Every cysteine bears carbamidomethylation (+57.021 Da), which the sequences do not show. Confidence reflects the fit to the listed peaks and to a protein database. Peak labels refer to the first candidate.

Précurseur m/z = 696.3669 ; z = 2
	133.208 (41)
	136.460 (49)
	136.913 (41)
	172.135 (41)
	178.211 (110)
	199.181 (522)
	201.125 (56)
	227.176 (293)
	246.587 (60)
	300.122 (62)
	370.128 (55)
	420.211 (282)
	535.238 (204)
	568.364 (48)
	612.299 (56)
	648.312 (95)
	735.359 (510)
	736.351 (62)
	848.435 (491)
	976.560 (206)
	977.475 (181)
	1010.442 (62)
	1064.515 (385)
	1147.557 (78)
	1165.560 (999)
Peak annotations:
1165.56  y11
199.18  a2
735.36  y7
848.44  y8
1064.52  y10
227.18  b2
420.21  y4
535.24  y5
977.48  y9
648.31  y6
1147.56  y11-H2O
201.13  internal-IS
Matches:
#1 LLTSEISLDGSEK (secure, 99%)
Calculated mass: 1390.7191 Da
Precursor mass error: +0.1 ppm

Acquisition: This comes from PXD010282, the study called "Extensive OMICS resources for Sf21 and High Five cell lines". Species listed for the study: Spodoptera frugiperda and Trichoplusia ni. Recorded for this sample: strain: High Five; material: cells; extract: tryptic peptides, high pH reversed-phase prefractionated; method: MaxQuant Andromeda peak list, HCD FTMS. Protease: trypsin. These are deconvoluted peaks, so an ion of higher charge, the precursor included, can appear at its 1+ m/z.